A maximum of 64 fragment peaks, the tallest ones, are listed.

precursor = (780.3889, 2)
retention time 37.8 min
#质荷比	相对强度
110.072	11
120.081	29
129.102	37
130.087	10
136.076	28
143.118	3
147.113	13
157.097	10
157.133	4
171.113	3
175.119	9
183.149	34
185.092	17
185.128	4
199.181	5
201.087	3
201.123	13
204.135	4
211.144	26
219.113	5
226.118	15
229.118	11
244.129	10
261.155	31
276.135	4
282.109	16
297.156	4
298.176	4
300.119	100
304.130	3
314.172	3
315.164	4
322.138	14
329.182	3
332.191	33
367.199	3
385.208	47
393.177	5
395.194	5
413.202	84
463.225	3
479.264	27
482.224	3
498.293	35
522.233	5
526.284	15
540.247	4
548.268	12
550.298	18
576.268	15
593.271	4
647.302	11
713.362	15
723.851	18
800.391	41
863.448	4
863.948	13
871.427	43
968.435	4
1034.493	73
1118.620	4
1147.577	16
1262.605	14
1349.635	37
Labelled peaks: 147.113 y1 +K, 261.155 y2 +N, 332.191 y3 +A, 479.264 y4 +F, 550.298 y5 +A, 713.362 y6 +Y, 800.391 y7 +S, 871.427 y8 +A, 1034.493 y9 +Y, 1147.577 y10 +I, 1262.605 y11 +D, 1349.635 y12 +S, 723.851 y13++ +P, 211.144 b2 +LP, 298.176 b3 +S, 413.202 b4 +D, 526.284 b5 +I, 129.102 y1-H2O, 130.087 y1-NH3, 244.129 y2-NH3, 315.164 y3-NH3, 395.194 b4-H2O, 183.149 a2, 385.208 a4, 498.293 a5, 157.097 int PS-CO, 185.092 int PS, 201.123 int DI-CO, 219.113 int AF, 229.118 int DI, 282.109 int PSD-H2O, 300.119 int PSD, 304.130 int YAS-H2O, 322.138 int YAS, 393.177 int ASYA, 576.268 int PSDIY, 647.302 int PSDIYA, 120.081 immonium F, 136.076 immonium Y
Proposed peptide: LPSDIYASYAFANK
Confidence: 0.99
Alternatives: none
Formula: C73H106N16O22
Precursor error: -2.3 ppm
Intensity explained: 88%
Cleavages seen: 13 of 13
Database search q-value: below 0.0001
From protein: ParA family protein (A8D33_23720, A0A3V7DK01)
Neutral mass: 1558.763 Da
Order not fixed by the main ion series: none

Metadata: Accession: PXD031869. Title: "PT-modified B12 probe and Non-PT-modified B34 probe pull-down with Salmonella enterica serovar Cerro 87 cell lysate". The origin of the sample is Salmonella enterica subsp. enterica serovar Cerro. Experimental condition: strain: Cerro 87; material: cell lysate pull-down; medium: LB; treatment: PT-modified DNA probe B12 pull-down. Proteolytic enzyme: trypsin. Mass spectrometer used: Q Exactive.